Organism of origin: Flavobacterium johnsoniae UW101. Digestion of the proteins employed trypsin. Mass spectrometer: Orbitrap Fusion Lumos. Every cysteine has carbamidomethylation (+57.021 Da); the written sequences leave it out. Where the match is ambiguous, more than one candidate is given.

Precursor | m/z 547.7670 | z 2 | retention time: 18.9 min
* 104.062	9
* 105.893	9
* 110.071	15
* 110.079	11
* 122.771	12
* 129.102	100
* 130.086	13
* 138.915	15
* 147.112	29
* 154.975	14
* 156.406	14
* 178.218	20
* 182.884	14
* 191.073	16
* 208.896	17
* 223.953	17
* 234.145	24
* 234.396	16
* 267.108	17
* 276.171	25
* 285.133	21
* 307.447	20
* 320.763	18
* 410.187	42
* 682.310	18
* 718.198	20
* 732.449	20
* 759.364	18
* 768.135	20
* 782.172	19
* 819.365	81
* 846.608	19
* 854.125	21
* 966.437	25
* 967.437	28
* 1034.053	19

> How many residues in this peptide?
A total of 9 residues.

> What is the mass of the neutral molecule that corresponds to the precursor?
Multiplying (m/z − 1.00728) by 2 gives a neutral mass of 1093.519 Da.

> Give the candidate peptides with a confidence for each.
1) KFHESMTSK (confidence 0.99)

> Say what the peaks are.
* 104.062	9 ?
* 105.893	9 ?
* 110.071	15 immonium H
* 110.079	11 ?
* 122.771	12 ?
* 129.102	100 y1-H2O
* 130.086	13 y1-NH3
* 138.915	15 ?
* 147.112	29 y1
* 154.975	14 ?
* 156.406	14 ?
* 178.218	20 ?
* 182.884	14 ?
* 191.073	16 ?
* 208.896	17 ?
* 223.953	17 ?
* 234.145	24 y2
* 234.396	16 ?
* 267.108	17 ?
* 276.171	25 b2
* 285.133	21 ?
* 307.447	20 ?
* 320.763	18 ?
* 410.187	42 y7^2
* 682.310	18 y6
* 718.198	20 ?
* 732.449	20 ?
* 759.364	18 ?
* 768.135	20 ?
* 782.172	19 ?
* 819.365	81 y7
* 846.608	19 ?
* 854.125	21 ?
* 966.437	25 y8
* 967.437	28 y8 iso1
* 1034.053	19 ?